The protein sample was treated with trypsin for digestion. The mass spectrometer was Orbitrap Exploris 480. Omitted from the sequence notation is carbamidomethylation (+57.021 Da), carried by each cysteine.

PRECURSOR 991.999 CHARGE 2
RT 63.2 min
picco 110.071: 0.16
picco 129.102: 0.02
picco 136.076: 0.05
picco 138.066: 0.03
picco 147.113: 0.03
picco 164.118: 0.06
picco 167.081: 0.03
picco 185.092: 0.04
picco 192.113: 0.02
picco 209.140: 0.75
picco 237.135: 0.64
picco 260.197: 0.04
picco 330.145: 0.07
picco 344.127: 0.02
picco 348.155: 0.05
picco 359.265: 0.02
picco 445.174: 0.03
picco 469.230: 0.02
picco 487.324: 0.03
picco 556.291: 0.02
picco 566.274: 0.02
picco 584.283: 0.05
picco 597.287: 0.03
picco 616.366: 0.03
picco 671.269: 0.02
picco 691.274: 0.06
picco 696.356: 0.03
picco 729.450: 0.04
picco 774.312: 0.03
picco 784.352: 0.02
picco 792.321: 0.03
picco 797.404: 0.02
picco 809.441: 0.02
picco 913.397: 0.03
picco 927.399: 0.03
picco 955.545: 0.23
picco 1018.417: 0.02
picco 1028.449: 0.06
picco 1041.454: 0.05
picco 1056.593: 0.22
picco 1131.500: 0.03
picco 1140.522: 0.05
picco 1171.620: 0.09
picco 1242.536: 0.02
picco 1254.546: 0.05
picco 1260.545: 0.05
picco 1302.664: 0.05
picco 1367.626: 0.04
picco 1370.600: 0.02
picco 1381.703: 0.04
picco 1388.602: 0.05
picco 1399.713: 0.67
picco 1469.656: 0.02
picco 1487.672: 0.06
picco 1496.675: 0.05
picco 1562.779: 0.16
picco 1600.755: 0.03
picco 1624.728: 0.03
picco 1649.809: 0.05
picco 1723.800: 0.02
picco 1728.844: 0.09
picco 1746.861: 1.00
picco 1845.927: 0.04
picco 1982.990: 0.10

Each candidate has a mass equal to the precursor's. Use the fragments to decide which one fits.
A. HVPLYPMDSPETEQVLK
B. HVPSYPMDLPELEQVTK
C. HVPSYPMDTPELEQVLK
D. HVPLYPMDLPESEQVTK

Answer: C
The number of matched b and y ions is 13 for A, 12 for B, 24 for C and 5 for D.

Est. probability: 0.99
Matched peaks: y15 = 1746.861 | a2 = 209.140 | y12 = 1399.713 | b2 = 237.135 | y8 = 955.545 | y9 = 1056.593 | immonium H = 110.071 | y13 = 1562.779 | prec = 1982.990 | y10 = 1171.620 | y15-H2O = 1728.844 | internal-PSY-H2O = 330.145 | b9 = 1028.449 | internal-PSYPMD = 691.274 | immonium Y = 136.076 | b11 = 1254.546 | b13 = 1496.675 | y14 = 1649.809 | y11 = 1302.664 | internal-PSY = 348.155 | b5 = 584.283 | internal-PS = 185.092 | y16 = 1845.927 | b12 = 1367.626 | y6 = 729.450 | y12-H2O = 1381.703 | y2 = 260.197 | y5 = 616.366 | internal-PELEQ = 597.287 | b8 = 927.399 | internal-PELEQV = 696.356 | internal-PS-H2O = 167.081 | y4 = 487.324 | b14 = 1624.728 | y1 = 147.113 | internal-PMDT = 445.174 | b15 = 1723.800 | internal-PMD = 344.127 | internal-PELE = 469.230 | y1-H2O = 129.102 | b5-H2O = 566.274 | internal-PMDTPE = 671.269 | y3 = 359.265 | a5 = 556.291